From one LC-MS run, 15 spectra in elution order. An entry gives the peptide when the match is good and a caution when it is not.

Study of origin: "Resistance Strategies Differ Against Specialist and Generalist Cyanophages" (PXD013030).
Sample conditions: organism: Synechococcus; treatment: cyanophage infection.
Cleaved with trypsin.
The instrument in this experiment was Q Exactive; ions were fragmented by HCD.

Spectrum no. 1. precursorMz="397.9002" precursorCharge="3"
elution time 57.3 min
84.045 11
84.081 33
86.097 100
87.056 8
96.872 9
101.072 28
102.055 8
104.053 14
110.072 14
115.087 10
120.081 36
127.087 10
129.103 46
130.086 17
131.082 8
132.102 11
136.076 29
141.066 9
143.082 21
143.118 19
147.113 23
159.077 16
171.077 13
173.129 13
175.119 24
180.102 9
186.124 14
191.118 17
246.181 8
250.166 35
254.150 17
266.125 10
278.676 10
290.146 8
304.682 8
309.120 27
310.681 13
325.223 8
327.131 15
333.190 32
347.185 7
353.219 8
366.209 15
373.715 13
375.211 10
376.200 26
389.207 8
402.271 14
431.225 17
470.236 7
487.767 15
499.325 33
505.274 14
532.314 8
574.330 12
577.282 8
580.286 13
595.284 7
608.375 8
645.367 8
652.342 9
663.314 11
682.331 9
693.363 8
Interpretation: [+57.0215]-AHKGELPGVVK
Confidence: 0.70
Other candidates: AH[+57.0215]KGELPGVVK (0.15); something unlisted (0.15)
Neutral mass: 1190.679 Da
Identified fragments for the leading candidate: imm E-H2O (84.045); imm K-NH3 (84.081); imm L/I (86.097); a1 (101.072); imm E (102.055); imm H (110.072); y1-H2O (129.103); y1-NH3 (130.086); y1 (147.113); y3(2+) (173.129); y2 (246.181); y5(2+) (250.166); PGV internal (254.150); b2 (266.125); b6(2+) (347.185); PGVV internal (353.219); y4 (402.271); y5 (499.325); y10(2+) (532.314); b5 (580.286); b6 (693.363)

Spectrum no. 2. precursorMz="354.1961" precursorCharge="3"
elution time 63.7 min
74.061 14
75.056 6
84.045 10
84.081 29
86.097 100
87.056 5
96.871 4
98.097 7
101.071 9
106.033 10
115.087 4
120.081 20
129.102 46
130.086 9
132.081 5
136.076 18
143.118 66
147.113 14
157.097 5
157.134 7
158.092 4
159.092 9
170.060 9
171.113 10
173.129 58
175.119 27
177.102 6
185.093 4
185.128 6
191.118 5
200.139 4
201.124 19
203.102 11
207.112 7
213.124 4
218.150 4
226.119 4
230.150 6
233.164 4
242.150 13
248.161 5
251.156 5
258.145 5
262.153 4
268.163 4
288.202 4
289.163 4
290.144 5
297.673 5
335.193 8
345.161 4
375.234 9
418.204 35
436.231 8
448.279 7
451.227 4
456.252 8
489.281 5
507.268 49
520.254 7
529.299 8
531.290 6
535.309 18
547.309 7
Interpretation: TKDALLGADR picked at isotope +1
Confidence: 0.40
Other candidates: something unlisted (0.60)
Neutral mass: 1059.566 Da (M+1 peak)
Identified fragments: a1 (74.061); imm K-NH3 (84.081); imm L/I (86.097); y1-NH3 (158.092); y1 (175.119); b2-NH3 (213.124); b2 (230.150); LGA internal (242.150); y2 (290.144); y4 (418.204); b5 (529.299); y5 (531.290)

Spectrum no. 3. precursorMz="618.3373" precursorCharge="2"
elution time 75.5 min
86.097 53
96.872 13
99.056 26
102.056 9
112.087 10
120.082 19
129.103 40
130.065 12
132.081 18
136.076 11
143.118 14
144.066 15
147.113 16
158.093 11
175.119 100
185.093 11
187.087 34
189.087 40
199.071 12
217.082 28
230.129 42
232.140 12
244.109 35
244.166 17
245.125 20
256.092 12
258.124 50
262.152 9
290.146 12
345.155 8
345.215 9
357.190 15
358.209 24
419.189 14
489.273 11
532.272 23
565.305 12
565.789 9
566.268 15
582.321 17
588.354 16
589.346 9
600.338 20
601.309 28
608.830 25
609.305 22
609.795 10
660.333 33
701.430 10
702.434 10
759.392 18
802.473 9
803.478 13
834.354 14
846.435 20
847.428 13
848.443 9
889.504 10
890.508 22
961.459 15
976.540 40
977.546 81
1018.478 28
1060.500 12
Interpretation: AWSSTLSRPTK picked at isotope +2
Confidence: 0.99
Other candidates: none
Explained intensity: 35%; Neutral mass: 1234.660 Da (M+2 peak)
Identified fragments: imm L/I (86.097); imm R-NH3 (112.087); y1-H2O (129.103); y1 (147.113); a2 (230.129); b2 (258.124); b3 (345.155); y3 (345.215); y5 (588.354); p-NH3(2+) (608.830); y6 (701.430); y6 iso1 (702.434); y7 (802.473); y7 iso1 (803.478); y8 (889.504); y8 iso1 (890.508); y9 (976.540); y9 iso1 (977.546)

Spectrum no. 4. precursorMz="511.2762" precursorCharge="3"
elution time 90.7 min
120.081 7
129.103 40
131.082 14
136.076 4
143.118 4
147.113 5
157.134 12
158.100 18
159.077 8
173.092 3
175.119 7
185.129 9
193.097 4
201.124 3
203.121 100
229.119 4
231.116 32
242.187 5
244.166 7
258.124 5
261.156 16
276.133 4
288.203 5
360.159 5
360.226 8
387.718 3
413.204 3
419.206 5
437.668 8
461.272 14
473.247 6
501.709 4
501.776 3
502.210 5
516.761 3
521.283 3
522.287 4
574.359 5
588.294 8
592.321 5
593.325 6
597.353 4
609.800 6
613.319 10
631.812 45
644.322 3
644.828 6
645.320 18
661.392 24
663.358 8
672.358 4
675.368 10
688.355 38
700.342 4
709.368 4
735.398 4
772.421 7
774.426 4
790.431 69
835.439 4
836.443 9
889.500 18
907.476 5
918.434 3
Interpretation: LKAWEEIGGKPM[+15.9949]R picked at isotope +1
Confidence: 0.80
Other candidates: something unlisted (0.20)
Neutral mass: 1530.807 Da (M+1 peak)
Identified fragments: y1 (175.119); b2 (242.187); y7(2+) (387.718); y3 (419.206); y12(3+) (473.247); y9(2+) (516.761); y10(2+) (609.800); y11-CH4SO(2+) (613.319); y6-NH3 (644.322); y11(2+) (645.320); y12(2+) (709.368); y7 (774.426)

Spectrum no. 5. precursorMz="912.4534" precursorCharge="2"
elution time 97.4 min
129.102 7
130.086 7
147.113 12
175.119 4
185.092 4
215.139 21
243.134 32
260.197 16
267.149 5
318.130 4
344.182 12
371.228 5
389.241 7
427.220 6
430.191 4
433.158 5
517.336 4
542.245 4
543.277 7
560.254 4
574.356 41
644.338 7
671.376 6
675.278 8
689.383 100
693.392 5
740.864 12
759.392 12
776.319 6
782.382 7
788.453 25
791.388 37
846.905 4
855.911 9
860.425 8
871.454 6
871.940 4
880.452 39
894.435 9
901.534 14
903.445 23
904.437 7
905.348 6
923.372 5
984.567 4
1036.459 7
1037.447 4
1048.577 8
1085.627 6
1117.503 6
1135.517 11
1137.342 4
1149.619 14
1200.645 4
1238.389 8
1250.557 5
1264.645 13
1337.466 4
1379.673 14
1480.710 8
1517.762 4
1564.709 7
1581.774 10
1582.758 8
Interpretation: IETTDDTM[+15.9949]LVN[+0.9840]GKEIK
Confidence: 0.99
Other candidates: none
Explained intensity: 86%; Neutral mass: 1822.892 Da
Identified fragments: y1-H2O (129.102); y1-NH3 (130.086); y1 (147.113); a2 (215.139); b2 (243.134); y2 (260.197); TTD internal (318.130); b3 (344.182); y3-H2O (371.228); y3 (389.241); b4-H2O (427.220); N[+0.9840]GKE internal (430.191); TTDD internal (433.158); y4 (517.336); b5-H2O (542.245); b5 (560.254); y5 (574.356); y6-H2O (671.376); b6 (675.278); y6 (689.383); y13(2+) (740.864); y14-CH4SO(2+) (759.392); y14-H2O(2+) (782.382); y7 (788.453); y14(2+) (791.388); y15-H2O(2+) (846.905); y15(2+) (855.911); p-CH4SO(2+) (880.452); y8 (901.534); p-H2O(2+) (903.445); b8-H2O (905.348); b8 (923.372); y9-CH4SO (984.567); b9 (1036.459); y9 (1048.577); y10-CH4SO (1085.627); b10-H2O (1117.503); b10 (1135.517); y10 (1149.619); y11-CH4SO (1200.645); b11 (1250.557); y11 (1264.645); y12 (1379.673); y13 (1480.710); y14-CH4SO (1517.762); b14 (1564.709); y14 (1581.774)

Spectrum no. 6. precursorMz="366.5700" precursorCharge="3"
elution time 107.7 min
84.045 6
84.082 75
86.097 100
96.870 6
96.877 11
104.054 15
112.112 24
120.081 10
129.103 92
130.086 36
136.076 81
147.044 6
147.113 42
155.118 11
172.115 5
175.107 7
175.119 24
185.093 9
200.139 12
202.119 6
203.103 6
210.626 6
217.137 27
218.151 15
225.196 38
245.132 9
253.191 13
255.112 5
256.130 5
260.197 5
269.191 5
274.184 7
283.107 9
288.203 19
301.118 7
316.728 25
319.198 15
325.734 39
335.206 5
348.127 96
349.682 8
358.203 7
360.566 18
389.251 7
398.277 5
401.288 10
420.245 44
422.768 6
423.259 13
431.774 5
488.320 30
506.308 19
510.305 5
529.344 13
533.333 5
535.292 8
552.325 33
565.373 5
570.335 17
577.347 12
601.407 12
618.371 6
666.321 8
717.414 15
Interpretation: [+26.0157]-LLKPSITTAK
Confidence: 0.80
Other candidates: something unlisted (0.20)
Neutral mass: 1096.688 Da
Identified fragments: imm K-NH3 (84.082); imm L/I (86.097); a1 (112.112); y1-H2O (129.103); y1-NH3 (130.086); y1 (147.113); y2-H2O (200.139); y4(2+) (210.626); y2 (218.151); a2 (225.196); b2 (253.191); b5-H2O(2+) (274.184); y3 (319.198); p-H2O(3+) (360.566); y4 (420.245); y8(2+) (423.259); b8-H2O(2+) (431.774); y5 (533.333); b5 (565.373); y7 (717.414)

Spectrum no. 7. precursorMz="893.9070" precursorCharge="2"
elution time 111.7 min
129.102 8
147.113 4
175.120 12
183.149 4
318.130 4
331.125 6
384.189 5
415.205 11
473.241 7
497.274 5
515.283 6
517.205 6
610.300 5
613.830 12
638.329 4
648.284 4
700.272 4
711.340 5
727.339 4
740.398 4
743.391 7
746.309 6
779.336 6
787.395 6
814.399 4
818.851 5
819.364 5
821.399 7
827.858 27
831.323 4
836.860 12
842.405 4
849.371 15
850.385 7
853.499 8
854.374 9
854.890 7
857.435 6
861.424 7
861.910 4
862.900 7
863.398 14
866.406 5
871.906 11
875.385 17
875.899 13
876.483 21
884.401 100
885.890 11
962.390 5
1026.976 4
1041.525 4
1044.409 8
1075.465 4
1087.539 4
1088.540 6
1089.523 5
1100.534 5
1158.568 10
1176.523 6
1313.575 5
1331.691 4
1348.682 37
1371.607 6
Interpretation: [+57.0215]-FEGDGHMVNPGEEIAK
Confidence: 0.25
Other candidates: FEGDGH[+57.0215]MVNPGEEIAK (0.10); something unlisted (0.65)
Neutral mass: 1785.799 Da
Identified fragments for the leading candidate: y1-H2O (129.102); y1 (147.113); b6 (700.272); y14(2+) (727.339); y7 (743.391); y8 (857.435); b9 (1044.409); y10 (1087.539); y10 iso1 (1088.540)

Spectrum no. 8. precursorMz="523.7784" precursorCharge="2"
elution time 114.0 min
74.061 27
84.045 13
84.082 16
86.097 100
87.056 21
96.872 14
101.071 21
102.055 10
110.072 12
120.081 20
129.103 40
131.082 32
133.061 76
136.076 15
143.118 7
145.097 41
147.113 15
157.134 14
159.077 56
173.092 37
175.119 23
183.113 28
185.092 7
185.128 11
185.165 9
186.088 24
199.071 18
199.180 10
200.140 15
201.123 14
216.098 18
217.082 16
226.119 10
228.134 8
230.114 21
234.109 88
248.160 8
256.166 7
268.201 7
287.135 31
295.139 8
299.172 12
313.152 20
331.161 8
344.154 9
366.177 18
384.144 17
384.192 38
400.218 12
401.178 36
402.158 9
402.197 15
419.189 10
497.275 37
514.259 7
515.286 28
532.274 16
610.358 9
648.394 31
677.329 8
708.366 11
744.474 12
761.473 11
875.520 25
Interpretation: SAATALIGQTN
Confidence: 0.99
Other candidates: none
Explained intensity: 67%; Neutral mass: 1045.542 Da
Identified fragments: imm T (74.061); imm Q-NH3 (84.045); imm L/I (86.097); imm N (87.056); imm Q (101.071); a2 (131.082); y1 (133.061); AT-CO internal (145.097); AL-CO internal (157.134); b2 (159.077); AT internal (173.092); AL internal (185.128); GQ internal (186.088); y2-H2O (216.098); y2-NH3 (217.082); b3 (230.114); y2 (234.109); GQT internal (287.135); IGQ internal (299.172); b4-H2O (313.152); b4 (331.161); y3-H2O (344.154); b5-H2O (384.192); IGQT internal (400.218); y4-H2O (401.178); y4-NH3 (402.158); b5 (402.197); y4 (419.189); b6-H2O (497.275); y5-H2O (514.259); b6 (515.286); y5 (532.274); b7-H2O (610.358)

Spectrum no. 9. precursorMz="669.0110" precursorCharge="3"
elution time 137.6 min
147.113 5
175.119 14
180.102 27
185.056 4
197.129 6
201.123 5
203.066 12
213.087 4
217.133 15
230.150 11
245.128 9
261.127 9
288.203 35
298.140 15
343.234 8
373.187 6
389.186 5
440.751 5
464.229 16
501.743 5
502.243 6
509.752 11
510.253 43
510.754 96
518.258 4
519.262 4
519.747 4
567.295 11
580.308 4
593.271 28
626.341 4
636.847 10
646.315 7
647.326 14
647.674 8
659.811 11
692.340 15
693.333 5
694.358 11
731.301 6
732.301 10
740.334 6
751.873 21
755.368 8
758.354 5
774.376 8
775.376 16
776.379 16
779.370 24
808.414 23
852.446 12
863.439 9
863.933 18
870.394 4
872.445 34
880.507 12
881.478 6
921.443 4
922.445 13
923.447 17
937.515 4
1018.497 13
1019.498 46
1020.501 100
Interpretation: LM[+15.9949]QLDDLC[+57.0215]TATLGRPQR picked at isotope +1
Confidence: 0.90
Other candidates: none
Explained intensity: 19%; Neutral mass: 2004.011 Da (M+1 peak)
Identified fragments: y1 (175.119); b2-CH4SO (197.129); b2 (261.127); b3 (389.186); y10(2+) (580.308); y11(2+) (636.847); y12(2+) (694.358); y13(2+) (751.873); y14(2+) (808.414); y15-H2O(2+) (863.439); y15-NH3(2+) (863.933); y15(2+) (872.445); y8-H2O (880.507)

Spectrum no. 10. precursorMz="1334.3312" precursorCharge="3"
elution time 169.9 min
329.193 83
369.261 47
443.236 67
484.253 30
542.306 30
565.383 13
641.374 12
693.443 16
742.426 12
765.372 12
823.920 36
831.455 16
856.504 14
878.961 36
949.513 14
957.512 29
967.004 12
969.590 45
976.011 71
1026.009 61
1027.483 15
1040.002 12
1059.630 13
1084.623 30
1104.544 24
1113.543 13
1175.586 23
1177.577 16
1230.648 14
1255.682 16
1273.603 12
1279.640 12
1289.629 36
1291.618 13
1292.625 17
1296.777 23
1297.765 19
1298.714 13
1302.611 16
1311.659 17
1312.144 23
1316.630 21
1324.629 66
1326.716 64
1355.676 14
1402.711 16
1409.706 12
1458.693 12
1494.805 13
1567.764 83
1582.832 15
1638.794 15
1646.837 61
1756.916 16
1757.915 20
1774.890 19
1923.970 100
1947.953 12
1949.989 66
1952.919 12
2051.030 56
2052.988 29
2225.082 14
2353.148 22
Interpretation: RVIPVQYIN[+0.9840]GNAPANC[+57.0215]DQGGVQPFLNAM[+15.9949]GGTTVVNPGR picked at isotope +2
Confidence: 0.85
Other candidates: something unlisted (0.15)
Explained intensity: 43%; Neutral mass: 3999.972 Da (M+2 peak)
Identified fragments: y3 (329.193); b3 (369.261); y4 (443.236); y5 (542.306); b5 (565.383); y6 (641.374); b6 (693.443); y7 (742.426); y16(2+) (823.920); b7 (856.504); y10 (957.512); b8 (969.590); b9 (1084.623); y11 (1104.544); y12 (1175.586); b11 (1255.682); y13 (1289.629); b12 (1326.716); b25(2+) (1355.676); y14 (1402.711); b14 (1494.805); y16-CH4SO (1582.832); y16 (1646.837); y17 (1774.890); b21 (2225.082); b22 (2353.148)

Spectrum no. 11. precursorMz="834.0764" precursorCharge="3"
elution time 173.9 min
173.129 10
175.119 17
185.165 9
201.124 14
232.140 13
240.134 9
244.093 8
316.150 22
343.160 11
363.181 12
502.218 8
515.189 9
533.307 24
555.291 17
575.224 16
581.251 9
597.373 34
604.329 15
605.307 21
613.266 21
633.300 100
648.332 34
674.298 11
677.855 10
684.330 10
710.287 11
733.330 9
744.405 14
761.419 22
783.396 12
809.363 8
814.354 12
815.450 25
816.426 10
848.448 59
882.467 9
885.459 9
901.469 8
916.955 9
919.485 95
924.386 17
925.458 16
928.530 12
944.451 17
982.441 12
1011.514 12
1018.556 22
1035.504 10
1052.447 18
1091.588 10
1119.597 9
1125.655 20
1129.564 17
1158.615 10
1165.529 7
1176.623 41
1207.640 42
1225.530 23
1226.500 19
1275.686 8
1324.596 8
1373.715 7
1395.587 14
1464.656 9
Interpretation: RPESYW[+15.9949]FNEVGTVASIDTSGIR
Confidence: 0.75
Other candidates: something unlisted (0.25)
Neutral mass: 2499.207 Da
Identified fragments: TV-CO internal (173.129); y1 (175.119); TV internal (201.124); NE internal (244.093); SID internal (316.150); NEV internal (343.160); y5 (533.307); a5 (605.307); b9(2+) (613.266); b5 (633.300); y6 (648.332); b12-NH3(2+) (733.330); y7 (761.419); y8 (848.448); y9-H2O (901.469); y9 (919.485); y17-H2O(2+) (925.458); b7 (982.441); y10 (1018.556); y11 (1119.597); y12-H2O (1158.615); y12 (1176.623); b9 (1225.530); y13 (1275.686); b10 (1324.596); b12-H2O (1464.656)

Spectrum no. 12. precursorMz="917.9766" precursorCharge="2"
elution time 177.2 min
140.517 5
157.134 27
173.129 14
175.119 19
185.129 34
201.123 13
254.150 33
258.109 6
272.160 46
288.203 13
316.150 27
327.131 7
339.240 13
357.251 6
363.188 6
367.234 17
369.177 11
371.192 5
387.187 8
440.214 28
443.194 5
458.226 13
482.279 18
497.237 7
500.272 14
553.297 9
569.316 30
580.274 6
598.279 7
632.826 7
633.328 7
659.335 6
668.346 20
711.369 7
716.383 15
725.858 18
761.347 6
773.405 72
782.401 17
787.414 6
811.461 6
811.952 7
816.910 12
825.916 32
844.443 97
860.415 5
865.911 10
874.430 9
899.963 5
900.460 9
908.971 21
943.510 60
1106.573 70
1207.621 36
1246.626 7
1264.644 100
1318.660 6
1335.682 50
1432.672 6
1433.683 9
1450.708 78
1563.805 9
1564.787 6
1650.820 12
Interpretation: ALSIDAGTYVAGFSH[+57.0215]LR
Confidence: 0.90
Other candidates: none
Explained intensity: 85%; Neutral mass: 1833.939 Da
Identified fragments: a2 (157.134); LS-CO internal (173.129); y1 (175.119); b2 (185.129); LS internal (201.123); b3-H2O (254.150); b3 (272.160); y2 (288.203); SID internal (316.150); b4-H2O (367.234); SIDA internal (387.187); y3 (482.279); b5 (500.272); b6-H2O (553.297); y4 (569.316); y11(2+) (632.826); y11(2+) iso1 (633.328); y12-H2O(2+) (659.335); y12(2+) (668.346); b8-H2O (711.369); y5 (716.383); y13(2+) (725.858); y6 (773.405); y14(2+) (782.401); y15-H2O(2+) (816.910); y15(2+) (825.916); y7 (844.443); b9-H2O (874.430); p-H2O(2+) (908.971); y8 (943.510); y9 (1106.573); y10 (1207.621); y11-H2O (1246.626); y11 (1264.644); y12-NH3 (1318.660); y12 (1335.682); y13-NH3 (1433.683); y13 (1450.708); y14 (1563.805); y15 (1650.820)

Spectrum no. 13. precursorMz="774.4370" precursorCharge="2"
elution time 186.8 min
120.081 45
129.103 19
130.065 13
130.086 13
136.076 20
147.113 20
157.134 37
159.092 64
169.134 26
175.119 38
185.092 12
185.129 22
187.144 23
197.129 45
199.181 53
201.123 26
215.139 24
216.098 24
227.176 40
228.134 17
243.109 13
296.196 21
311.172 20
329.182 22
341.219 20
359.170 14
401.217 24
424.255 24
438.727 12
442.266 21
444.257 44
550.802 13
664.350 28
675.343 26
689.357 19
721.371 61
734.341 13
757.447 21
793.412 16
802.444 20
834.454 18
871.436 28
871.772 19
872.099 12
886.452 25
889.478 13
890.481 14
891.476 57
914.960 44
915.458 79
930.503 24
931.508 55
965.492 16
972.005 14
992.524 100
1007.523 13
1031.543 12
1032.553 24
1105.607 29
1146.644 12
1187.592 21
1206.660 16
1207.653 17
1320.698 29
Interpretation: ILNTLTGLGPC[+57.0215]FIK picked at isotope +1
Confidence: 0.99
Other candidates: none
Explained intensity: 39%; Neutral mass: 1546.859 Da (M+1 peak)
Identified fragments: imm F (120.081); y1-H2O (129.103); y1-NH3 (130.086); y1 (147.113); a2 (199.181); b2 (227.176); GLG internal (228.134); LNT-H2O internal (311.172); LNT internal (329.182); b3 (341.219); b4-H2O (424.255); b4 (442.266); y5 (664.350); y6 (721.371); y7 (834.454); y8 (891.476); y9 (992.524); y10 (1105.607); y11 (1206.660); y11 iso1 (1207.653); y12 (1320.698)

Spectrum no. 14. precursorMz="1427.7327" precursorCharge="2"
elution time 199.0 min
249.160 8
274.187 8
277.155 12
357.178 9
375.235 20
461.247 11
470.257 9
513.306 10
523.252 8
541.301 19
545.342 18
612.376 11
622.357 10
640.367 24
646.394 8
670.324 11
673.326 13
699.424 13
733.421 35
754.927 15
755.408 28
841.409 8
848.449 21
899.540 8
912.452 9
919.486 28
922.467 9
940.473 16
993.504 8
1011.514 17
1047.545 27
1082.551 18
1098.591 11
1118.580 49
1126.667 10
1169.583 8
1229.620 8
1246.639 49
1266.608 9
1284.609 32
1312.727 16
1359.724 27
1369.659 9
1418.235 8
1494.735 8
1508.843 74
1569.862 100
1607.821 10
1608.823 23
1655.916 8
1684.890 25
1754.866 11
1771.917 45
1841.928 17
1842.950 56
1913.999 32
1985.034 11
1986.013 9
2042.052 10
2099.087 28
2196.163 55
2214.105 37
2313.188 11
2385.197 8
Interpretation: GLGELAVDGGAAASDPLLQAQADSTGLTVR picked at isotope +1
Confidence: 0.99
Other candidates: none
Explained intensity: 71%; Neutral mass: 2853.451 Da (M+1 peak)
Identified fragments: y2 (274.187); b4 (357.178); y3 (375.235); b5 (470.257); a6 (513.306); b6 (541.301); y5 (545.342); a7 (612.376); b7-H2O (622.357); b7 (640.367); y6 (646.394); y7 (733.421); y8 (848.449); y9 (919.486); b11-H2O (922.467); b11 (940.473); b12-H2O (993.504); b12 (1011.514); y10 (1047.545); b13 (1082.551); y11 (1118.580); b14 (1169.583); y12-NH3 (1229.620); y12 (1246.639); b15-H2O (1266.608); b15 (1284.609); y13 (1359.724); p-H2O(2+) (1418.235); b17 (1494.735); y15 (1569.862); b18 (1607.821); b18 iso1 (1608.823); y16 (1684.890); y17 (1771.917); y18 (1842.950); y19 (1913.999); y20 (1985.034); y21 (2042.052); y22 (2099.087); y23 (2214.105); y24 (2313.188)

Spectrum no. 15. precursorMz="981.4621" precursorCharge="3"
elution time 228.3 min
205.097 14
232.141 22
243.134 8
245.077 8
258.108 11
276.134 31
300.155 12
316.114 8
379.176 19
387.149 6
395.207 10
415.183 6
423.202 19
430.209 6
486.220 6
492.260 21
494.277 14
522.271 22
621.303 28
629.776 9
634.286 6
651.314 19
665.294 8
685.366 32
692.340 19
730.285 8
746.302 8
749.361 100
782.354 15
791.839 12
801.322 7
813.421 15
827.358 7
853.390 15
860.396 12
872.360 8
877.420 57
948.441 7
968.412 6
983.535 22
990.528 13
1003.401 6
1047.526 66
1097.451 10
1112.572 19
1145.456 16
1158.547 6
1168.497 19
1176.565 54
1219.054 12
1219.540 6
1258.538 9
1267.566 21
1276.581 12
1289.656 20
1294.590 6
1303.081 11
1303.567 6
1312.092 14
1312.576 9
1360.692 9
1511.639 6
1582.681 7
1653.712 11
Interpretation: GFAFVEMADEAVEDAAIEGLQGAELM[+15.9949]GR
Confidence: 0.99
Other candidates: none
Explained intensity: 78%; Neutral mass: 2941.364 Da
Identified fragments: b2 (205.097); y2 (232.141); IE internal (243.134); DE internal (245.077); DAA internal (258.108); b3 (276.134); EAV internal (300.155); ADE internal (316.114); y3 (379.176); ADEA internal (387.149); a4 (395.207); DEAV internal (415.183); b4 (423.202); y8-H2O(2+) (430.209); y4 (492.260); a5 (494.277); b5 (522.271); y5 (621.303); b6 (651.314); y7-CH4SO (685.366); y6 (692.340); y7 (749.361); b7 (782.354); y8-CH4SO (813.421); b8 (853.390); y8-NH3 (860.396); y8 (877.420); b9 (968.412); y10 (1047.526); b10 (1097.451); y11-CH4SO (1112.572); y11-H2O (1158.547); b11 (1168.497); y11 (1176.565); b12 (1267.566); y12 (1289.656); y13 (1360.692); b14 (1511.639); b15 (1582.681); b16 (1653.712)